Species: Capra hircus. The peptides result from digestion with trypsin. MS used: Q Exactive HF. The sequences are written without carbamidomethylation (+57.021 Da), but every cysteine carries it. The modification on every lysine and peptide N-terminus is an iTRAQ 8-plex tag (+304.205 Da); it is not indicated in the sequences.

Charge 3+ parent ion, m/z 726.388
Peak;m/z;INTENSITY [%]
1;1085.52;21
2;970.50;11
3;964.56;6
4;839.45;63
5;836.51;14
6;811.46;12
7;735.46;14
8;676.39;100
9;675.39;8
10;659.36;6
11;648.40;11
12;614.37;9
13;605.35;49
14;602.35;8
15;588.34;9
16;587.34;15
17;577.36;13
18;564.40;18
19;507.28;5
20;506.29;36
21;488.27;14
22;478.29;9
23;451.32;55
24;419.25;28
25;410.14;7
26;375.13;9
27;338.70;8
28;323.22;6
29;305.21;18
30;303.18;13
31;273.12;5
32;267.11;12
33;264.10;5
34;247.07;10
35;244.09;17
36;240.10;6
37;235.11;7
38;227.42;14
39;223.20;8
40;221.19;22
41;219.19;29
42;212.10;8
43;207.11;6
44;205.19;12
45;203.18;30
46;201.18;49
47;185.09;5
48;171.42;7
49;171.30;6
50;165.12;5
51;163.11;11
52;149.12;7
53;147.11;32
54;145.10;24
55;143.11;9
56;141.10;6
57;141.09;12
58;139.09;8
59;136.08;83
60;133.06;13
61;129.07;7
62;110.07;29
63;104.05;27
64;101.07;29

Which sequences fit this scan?
NSVAYMDQQTGNLK [0.99]

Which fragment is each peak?
y1 +K 451.32
y2 +L 564.40
y4 +GN 735.46
y5 +T 836.51
y6 +Q 964.56
b1 +N 419.25
b2 +S 506.29
b3 +V 605.35
b4 +A 676.39
b5 +Y 839.45
b6 +M 970.50
b7 +D 1085.52
b2-18 488.27
b3-18 587.34
b4-17 659.36
a2 478.29
a3 577.36
a4 648.40
a5 811.46
int. DQ 244.09
int. MD 247.07
int. TGN 273.12
int. MDQ 375.13
int. YMD 410.14
immonium Q 101.07
immonium M 104.05
immonium Y 136.08
whole tag 305.21